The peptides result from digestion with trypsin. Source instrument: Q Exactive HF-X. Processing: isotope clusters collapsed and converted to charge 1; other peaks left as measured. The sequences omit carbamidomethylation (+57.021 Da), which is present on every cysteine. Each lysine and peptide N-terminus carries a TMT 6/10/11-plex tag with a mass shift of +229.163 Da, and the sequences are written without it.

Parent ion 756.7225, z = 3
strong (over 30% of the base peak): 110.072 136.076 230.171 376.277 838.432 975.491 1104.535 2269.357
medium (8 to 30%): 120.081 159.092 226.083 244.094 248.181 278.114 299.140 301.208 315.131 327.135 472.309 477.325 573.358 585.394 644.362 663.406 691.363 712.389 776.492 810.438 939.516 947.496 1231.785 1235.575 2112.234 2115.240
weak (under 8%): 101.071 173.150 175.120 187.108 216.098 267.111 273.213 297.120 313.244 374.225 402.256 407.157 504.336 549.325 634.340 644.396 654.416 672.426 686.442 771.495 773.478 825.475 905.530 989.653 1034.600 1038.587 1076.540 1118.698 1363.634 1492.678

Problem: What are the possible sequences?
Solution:
* SGPYGFHEMQELWTK: secure

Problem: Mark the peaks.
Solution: 230.17: whole tag; 136.08: immonium Y; 110.07: immonium H; 1104.54: b8; 838.43: b6; 376.28: y1; 975.49: b7; 691.36: b5; 120.08: immonium F; 477.33: y2; 663.41: y3; 810.44: a6; 947.50: a7; 776.49: y4; 159.09: immonium W; 1235.58: b9; 1076.54: a8; 267.11: HE internal; 1363.63: b10; 905.53: y5; 1492.68: b11; 634.34: b4; 101.07: immonium Q; 374.23: b2

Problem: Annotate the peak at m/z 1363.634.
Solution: m/z 1363.634 is due to b10, that is, the first 10 residues (SGPYGFHEMQ), charge 1+.

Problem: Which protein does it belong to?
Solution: DnaJ homolog subfamily C member 13 (DNAJC13, O75165), residues 986 to 1000.

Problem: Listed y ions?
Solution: y1, y2, y3, y4 and y5.

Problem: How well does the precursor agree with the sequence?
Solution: The error is +0.3 ppm relative to the theoretical m/z of 756.7223.